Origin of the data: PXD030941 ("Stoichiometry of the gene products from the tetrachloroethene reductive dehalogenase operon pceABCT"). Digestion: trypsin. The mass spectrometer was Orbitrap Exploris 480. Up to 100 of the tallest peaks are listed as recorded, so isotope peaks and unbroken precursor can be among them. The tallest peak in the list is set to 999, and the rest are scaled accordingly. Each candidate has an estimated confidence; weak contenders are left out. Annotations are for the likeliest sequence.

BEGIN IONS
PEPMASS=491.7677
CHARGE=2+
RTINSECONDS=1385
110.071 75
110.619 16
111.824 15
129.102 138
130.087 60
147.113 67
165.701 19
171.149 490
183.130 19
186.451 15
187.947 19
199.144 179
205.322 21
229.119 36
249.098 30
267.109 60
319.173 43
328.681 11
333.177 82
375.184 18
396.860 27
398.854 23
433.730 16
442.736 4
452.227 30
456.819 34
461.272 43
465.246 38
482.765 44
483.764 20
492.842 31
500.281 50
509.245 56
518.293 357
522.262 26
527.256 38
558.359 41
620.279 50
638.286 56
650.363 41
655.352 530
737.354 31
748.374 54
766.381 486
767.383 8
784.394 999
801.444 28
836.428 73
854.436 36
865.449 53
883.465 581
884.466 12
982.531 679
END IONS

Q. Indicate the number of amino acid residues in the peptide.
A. 9 residues.

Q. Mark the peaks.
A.
- 110.071: H immonium
- 129.102: y1-H2O
- 130.087: y1-NH3
- 147.113: y1
- 171.149: a2
- 199.144: b2
- 229.119: int(VE)
- 249.098: int(EH-H2O)
- 267.109: int(EH)
- 319.173: y6-H2O++
- 333.177: y3
- 452.227: int(EHGK)
- 461.272: y4
- 465.246: b4
- 482.765: prec-H2O++
- 500.281: y5-H2O
- 518.293: y5
- 522.262: b5
- 650.363: b6
- 655.352: y6
- 766.381: y7-H2O
- 767.383: y7-H2O isotope
- 784.394: y7
- 836.428: b8
- 865.449: y8-H2O
- 883.465: y8
- 884.466: y8 isotope
- 982.531: prec

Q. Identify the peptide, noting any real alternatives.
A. {"VVEHGKGEK": "very strong, 99%"}

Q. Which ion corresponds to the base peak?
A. At m/z 784.394: y7, corresponding to the last 7 residues (EHGKGEK), charge 1+.

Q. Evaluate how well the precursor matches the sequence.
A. Since the calculated m/z is 491.7694, the error works out to -3.6 ppm.